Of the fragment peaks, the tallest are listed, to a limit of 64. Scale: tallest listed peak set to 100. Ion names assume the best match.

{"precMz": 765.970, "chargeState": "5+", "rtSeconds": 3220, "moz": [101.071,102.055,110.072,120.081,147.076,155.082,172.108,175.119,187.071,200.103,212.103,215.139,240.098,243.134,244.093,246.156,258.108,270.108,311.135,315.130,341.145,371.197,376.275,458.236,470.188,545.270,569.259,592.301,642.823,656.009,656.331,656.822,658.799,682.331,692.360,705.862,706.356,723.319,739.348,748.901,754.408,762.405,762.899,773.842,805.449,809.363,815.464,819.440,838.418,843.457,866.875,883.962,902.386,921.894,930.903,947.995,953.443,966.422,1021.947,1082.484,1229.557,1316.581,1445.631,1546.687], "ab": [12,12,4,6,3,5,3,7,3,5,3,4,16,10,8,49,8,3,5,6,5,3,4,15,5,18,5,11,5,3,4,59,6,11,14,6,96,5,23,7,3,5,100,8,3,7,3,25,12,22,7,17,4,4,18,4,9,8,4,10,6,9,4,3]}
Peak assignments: 175.119 -> y1 +R, 246.156 -> y2 +A, 458.236 -> y4 +PD, 545.270 -> y5 +S, 682.331 -> y6 +H, 739.348 -> y7 +G, 838.418 -> y8 +V, 953.443 -> y9 +D, 1082.484 -> y10 +E, 1229.557 -> y11 +F, 1316.581 -> y12 +S, 658.799 -> y12(2+), 1445.631 -> y13 +E, 723.319 -> y13(2+), 1546.687 -> y14 +T, 773.842 -> y14(2+), 809.363 -> y15(2+) +A, 866.875 -> y16(2+) +D, 902.386 -> y17(2+) +A, 930.903 -> y18(2+) +G, 966.422 -> y19(2+) +A, 843.457 -> b5, 592.301 -> b9(2+), 656.822 -> b10(2+) +E, 706.356 -> b11(2+) +V, 762.899 -> b12(2+) +L, 819.440 -> b13(2+) +L, 883.962 -> b14(2+) +E, 947.995 -> b15(2+) +Q, 921.894 -> y18-18(2+), 1021.947 -> y20-17(2+), 815.464 -> a5, 155.082 -> int(PG), 172.108 -> int(QA-28), 187.071 -> int(GE), 200.103 -> int(QA), 212.103 -> int(PGG), 215.139 -> int(LE-28), 240.098 -> int(EQ-18), 243.134 -> int(LE), 244.093 -> int(GGE), 258.108 -> int(EQ), 315.130 -> int(AGAD), 341.145 -> int(PGGE), 470.188 -> int(PGGEE), 569.259 -> int(PGGEEV), 101.071 -> immonium Q, 102.055 -> immonium E, 110.072 -> immonium H, 120.081 -> immonium F
Shortlist: {"(tmt)-FLSEHPGGEEVLLEQAGADATESFEDVGHSPDAR": 0.99}
Chemical formula: C162[13C]4H250N43[15N]O60; Matched intensity: 91%; Backbone bonds with an ion: 25 of 33; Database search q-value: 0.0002; Source protein: Cytochrome b5 type B (Cyb5b, Q9CQX2); Organism: Mus musculus; Neutral mass: 3824.814 Da; Stretches of unproven order: F1-H5, P6-E9, P31-D32

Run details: Species: Mus musculus. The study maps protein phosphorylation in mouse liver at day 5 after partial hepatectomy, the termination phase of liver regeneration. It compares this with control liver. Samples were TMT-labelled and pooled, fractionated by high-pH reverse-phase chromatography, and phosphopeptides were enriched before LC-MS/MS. Experimental condition: material: liver; extract: phosphopeptides (IMAC enrichment). Digestion protease: trypsin. Acquisition: HCD on Q Exactive Plus.